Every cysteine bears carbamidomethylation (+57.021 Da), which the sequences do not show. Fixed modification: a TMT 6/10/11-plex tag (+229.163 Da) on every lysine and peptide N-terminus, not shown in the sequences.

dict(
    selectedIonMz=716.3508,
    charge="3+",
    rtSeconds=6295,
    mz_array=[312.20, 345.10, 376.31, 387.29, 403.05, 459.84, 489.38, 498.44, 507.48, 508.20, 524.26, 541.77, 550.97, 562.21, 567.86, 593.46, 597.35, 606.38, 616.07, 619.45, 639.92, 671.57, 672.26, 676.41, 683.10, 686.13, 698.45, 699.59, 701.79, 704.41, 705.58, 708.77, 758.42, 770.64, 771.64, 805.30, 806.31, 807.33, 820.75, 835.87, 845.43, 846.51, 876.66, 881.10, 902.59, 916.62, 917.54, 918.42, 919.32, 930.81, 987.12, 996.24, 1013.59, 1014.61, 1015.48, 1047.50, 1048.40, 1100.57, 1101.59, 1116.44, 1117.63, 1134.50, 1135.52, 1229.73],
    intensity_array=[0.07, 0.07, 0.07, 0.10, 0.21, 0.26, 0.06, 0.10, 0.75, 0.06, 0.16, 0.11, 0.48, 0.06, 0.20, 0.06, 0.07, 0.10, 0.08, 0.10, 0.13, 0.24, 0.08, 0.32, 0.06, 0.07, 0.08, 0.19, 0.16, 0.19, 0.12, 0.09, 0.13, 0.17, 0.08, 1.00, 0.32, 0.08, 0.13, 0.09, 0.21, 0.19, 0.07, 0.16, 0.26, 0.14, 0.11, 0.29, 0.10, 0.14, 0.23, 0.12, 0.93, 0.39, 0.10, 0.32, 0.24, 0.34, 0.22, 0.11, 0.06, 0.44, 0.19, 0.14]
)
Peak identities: y3 = 387.29 | y4 = 524.26 | y6 = 758.42 | y7 = 845.43 | y8 = 916.62 | y9 = 1013.59 | y9 2+ = 507.48 | y10 = 1100.57 | y10 2+ = 550.97 | y11 = 1229.73 | b1 = 345.10 | b3 = 562.21 | b5 = 676.41 | b6 = 805.30 | b7 = 918.42 | b7 2+ = 459.84 | b8 = 1047.50 | b9 = 1134.50 | b9 2+ = 567.86 | b15 2+ = 881.10 | b16 2+ = 930.81 | b17 2+ = 987.12 | y9-H2O 2+ = 498.44 | y10-H2O 2+ = 541.77 | y11-H2O 2+ = 606.38 | b9-H2O = 1116.44 | b6 13C = 806.31 | b7 13C = 919.32 | y9 13C = 1014.61 | b8 13C = 1048.40 | y10 13C = 1101.59 | b9-H2O 13C = 1117.63 | b9 13C = 1135.52
First choice: N(deam)GCGGEIESPASSFHVLR
Confidence in the match: 0.95
PTMs: deamidation on N1
Precursor mass error: -0.5 ppm
Intensity explained: 71%
Backbone bonds with an ion: 14 of 17
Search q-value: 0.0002
Stretches of unproven order: G2-C3, S13-F14

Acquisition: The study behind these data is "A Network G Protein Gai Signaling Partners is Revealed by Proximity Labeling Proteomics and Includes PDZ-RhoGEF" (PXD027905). The sample was obtained from Homo sapiens. The study used BioID2 proximity labeling in intact cells to find proteins that selectively interact with the GTP-bound (active) form of Gαi1. Biotinylated proteins from cells expressing BioID2-tagged Gαi1 constructs, including a constitutively active mutant, were compared by TMT 10-plex quantitative proteomics. All conditions are multiplexed in one pooled, fractionated sample. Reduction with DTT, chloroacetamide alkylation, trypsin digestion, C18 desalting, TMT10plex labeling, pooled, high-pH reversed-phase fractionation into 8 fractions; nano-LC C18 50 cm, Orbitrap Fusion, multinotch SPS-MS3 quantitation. Protease for the digest: trypsin. Fragmentation was carried out by CID, with Orbitrap Fusion as the instrument. Expect fragment mass errors of up to 0.5 m/z.